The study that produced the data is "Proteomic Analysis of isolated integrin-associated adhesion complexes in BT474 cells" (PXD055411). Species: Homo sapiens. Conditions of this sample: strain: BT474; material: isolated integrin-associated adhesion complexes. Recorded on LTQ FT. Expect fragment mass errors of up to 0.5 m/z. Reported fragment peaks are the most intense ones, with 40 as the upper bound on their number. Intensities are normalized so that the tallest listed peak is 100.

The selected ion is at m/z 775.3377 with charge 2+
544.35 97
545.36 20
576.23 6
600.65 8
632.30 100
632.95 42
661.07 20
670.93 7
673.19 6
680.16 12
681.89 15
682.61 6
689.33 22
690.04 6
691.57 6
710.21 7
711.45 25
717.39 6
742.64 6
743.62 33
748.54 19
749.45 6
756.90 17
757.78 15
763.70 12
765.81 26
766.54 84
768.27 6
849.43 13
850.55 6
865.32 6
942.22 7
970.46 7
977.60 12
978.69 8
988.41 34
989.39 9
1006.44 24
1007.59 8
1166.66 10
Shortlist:
* GDGGPP(ox)GM(ox)TGFP(ox)GAAGR, 65%
* GDGGP(ox)PGM(ox)TGFP(ox)GAAGR, 30%
From protein: Collagen alpha-2(I) chain (COL1A2, P08123)
Location: 778-794
Taxon: Homo sapiens
Measured neutral mass: 1548.661 Da
Interpreted peaks (best match):
544.35 → y6
691.57 → y7
748.54 → y8
849.43 → y9
1166.66 → y12
632.30 → y13++
661.07 → y14++
689.33 → y15++
1006.44 → b11
988.41 → b11-H2O
766.54 → prec-H2O++
545.36 → y6 isotope
749.45 → y8 isotope
850.55 → y9 isotope
989.39 → b11-H2O isotope
1007.59 → b11 isotope